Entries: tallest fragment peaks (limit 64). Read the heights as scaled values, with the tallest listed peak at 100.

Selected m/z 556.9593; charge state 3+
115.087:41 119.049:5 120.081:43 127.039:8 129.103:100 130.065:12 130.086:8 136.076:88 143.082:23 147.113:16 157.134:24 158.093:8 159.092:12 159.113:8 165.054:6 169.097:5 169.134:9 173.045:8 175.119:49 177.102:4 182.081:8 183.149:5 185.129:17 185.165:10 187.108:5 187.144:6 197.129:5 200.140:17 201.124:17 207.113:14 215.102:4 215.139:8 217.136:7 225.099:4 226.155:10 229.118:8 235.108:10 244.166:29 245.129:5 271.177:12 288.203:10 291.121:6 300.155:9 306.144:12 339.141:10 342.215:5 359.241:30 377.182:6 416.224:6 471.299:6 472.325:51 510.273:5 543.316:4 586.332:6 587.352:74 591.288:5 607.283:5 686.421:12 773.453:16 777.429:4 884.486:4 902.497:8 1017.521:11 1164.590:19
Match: AAYAKFDESVDLALR (0.99)
PTMs: none
Monoisotopic mass: 1667.8519 Da
Explained intensity: 66%
Backbone bonds with an ion: 13 of 14
Source protein: Large ribosomal subunit protein uL1 (rplA, A0A0K2G9K8)
Protein's organism: Nitrospira moscoviensis
Precursor neutral mass: 1667.856 Da
Order not fixed by the main ion series: none
Fragment assignments: a2 115.09, immonium F 120.08, immonium Y 136.08, b2 143.08, internal LA-CO 157.13, y1-NH3 158.09, internal SV-CO 159.11, internal SV-H2O 169.10, y1 175.12, internal LA 185.13, internal SV 187.11, internal AK 200.14, internal DL-CO 201.12, internal AY-CO 207.11, internal VD 215.10, internal DL 229.12, internal AY 235.11, y2-NH3 271.18, y2 288.20, internal DLA 300.16, b3 306.14, y3-NH3 342.22, y3 359.24, b4 377.18, y4 472.33, internal YAKF 510.27, y5 587.35, y6 686.42, y7 773.45, y8-H2O 884.49, y8 902.50, y9 1017.52, y10 1164.59

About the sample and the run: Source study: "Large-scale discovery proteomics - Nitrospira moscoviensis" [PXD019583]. Material from Nitrospira moscoviensis was analysed. The sample: strain: M-1; genome: NZ_CP011801.1; material: cells; medium: NOB mineral salts medium with nitrite; setting: membrane bioreactor, steady state; extract: membrane protein fraction (DDM solubilised). Proteolysis was carried out with trypsin. Spectra from Q Exactive.